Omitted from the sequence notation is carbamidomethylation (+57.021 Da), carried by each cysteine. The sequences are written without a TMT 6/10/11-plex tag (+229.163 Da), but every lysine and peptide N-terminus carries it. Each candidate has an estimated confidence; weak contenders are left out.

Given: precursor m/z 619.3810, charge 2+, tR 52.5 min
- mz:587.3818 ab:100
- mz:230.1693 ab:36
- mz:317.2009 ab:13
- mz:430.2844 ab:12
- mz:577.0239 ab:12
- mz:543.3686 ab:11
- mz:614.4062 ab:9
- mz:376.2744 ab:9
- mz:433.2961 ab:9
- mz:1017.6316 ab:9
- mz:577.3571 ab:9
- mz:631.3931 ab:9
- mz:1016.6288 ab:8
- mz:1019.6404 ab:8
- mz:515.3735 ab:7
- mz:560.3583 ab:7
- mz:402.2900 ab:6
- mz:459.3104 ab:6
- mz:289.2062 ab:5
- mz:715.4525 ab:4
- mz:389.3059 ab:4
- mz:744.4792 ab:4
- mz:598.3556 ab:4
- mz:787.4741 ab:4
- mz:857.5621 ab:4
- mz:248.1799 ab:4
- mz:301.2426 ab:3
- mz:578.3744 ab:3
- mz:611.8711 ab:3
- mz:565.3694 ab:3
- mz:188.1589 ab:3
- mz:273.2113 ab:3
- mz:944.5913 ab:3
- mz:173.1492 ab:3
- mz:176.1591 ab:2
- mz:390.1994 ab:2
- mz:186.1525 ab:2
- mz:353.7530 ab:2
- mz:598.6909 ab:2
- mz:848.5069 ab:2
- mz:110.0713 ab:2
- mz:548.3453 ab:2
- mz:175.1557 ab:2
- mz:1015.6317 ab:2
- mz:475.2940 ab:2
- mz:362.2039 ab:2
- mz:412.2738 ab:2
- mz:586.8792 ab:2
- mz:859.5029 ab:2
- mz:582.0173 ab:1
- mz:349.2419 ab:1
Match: SLLATM[+15.9949]K, 99%
PTMs: oxidation on M6 | Theoretical neutral mass: 1236.7517 Da | Precursor error: -3.5 ppm | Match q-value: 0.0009 | Organism: Mus musculus | Measured neutral mass: 1236.747 Da | Order taken from the database: none
Fragment annotation: 230.1693 (tag ion); 289.2062 (a1); 317.2009 (b1); 376.2744 (y1); 402.2900 (a2); 412.2738 (b2-H2O); 430.2844 (b2); 459.3104 (y2-CH4SO); 515.3735 (a3); 543.3686 (b3); 560.3583 (y3-CH4SO); 587.3818 (precursor-CH4SO^2); 614.4062 (b4); 631.3931 (y4-CH4SO); 715.4525 (b5); 744.4792 (y5-CH4SO); 857.5621 (y6-CH4SO)

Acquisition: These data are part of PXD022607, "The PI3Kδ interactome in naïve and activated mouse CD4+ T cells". Source organism: Mus musculus. Recorded for this sample: material: CD4+ T cell blasts; extract: streptavidin affinity purification; mixed: p110δ-AviTag vs control pull-down, unstimulated vs TCR-stimulated. Proteins were proteolysed with trypsin. How were the spectra acquired? On Q Exactive Plus, using HCD.